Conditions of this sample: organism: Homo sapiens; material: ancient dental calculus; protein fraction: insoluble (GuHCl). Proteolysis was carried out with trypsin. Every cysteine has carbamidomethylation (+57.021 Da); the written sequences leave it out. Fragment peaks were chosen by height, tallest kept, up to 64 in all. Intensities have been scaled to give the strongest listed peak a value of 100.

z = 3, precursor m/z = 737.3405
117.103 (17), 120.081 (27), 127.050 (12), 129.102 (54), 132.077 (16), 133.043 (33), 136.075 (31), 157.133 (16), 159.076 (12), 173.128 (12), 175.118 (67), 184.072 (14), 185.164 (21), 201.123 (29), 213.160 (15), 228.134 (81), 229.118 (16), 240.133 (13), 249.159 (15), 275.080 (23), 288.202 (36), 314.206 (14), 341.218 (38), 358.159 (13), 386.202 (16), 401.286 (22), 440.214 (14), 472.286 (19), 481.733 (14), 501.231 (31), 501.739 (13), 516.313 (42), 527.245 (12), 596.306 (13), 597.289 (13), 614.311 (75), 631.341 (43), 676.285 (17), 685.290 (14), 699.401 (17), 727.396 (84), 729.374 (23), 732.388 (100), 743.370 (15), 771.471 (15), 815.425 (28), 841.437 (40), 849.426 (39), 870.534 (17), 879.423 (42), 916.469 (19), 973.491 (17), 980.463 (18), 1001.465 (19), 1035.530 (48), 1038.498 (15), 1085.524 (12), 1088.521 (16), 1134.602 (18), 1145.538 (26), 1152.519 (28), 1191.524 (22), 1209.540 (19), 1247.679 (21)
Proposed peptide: no reliable match